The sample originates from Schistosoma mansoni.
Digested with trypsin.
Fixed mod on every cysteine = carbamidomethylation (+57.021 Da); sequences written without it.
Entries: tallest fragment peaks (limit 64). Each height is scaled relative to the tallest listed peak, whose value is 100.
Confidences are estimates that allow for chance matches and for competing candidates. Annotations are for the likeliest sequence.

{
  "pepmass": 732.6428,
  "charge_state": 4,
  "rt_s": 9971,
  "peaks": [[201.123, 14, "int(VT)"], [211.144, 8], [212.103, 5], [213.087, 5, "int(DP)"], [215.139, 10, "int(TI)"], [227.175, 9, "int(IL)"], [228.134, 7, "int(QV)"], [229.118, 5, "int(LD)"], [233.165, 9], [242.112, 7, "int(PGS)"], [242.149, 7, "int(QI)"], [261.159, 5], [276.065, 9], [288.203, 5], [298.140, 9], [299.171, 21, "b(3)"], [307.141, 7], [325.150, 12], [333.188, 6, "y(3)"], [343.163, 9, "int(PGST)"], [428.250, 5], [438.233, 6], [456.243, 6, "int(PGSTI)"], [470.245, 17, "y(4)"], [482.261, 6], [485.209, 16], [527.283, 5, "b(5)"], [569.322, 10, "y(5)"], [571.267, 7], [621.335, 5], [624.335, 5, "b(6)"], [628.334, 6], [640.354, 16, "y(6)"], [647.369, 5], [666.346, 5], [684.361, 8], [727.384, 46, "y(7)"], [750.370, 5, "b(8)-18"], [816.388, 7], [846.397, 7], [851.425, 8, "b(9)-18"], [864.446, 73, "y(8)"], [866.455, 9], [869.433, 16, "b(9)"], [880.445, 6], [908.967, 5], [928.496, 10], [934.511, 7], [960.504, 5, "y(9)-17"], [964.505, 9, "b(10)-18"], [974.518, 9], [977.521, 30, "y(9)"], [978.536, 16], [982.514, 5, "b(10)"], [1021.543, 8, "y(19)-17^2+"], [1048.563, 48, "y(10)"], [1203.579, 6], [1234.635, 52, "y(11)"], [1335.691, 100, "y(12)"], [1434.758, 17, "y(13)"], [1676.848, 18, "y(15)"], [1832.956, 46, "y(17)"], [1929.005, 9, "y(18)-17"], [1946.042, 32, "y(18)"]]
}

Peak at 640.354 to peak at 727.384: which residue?
Delta = 87.030; match: serine (S) (residue mass 87.032).

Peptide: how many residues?
It has 28 residues.

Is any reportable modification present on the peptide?
No.

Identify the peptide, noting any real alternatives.
GQILDPGSTILGVNQVTWALHSAVHSAR
Confidence: near certain

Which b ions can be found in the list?
b3, b5, b6, b9 and b10.

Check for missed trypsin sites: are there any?
No missed sites.

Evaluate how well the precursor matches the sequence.
A theoretical m/z of 732.6426 puts the error at +0.3 ppm.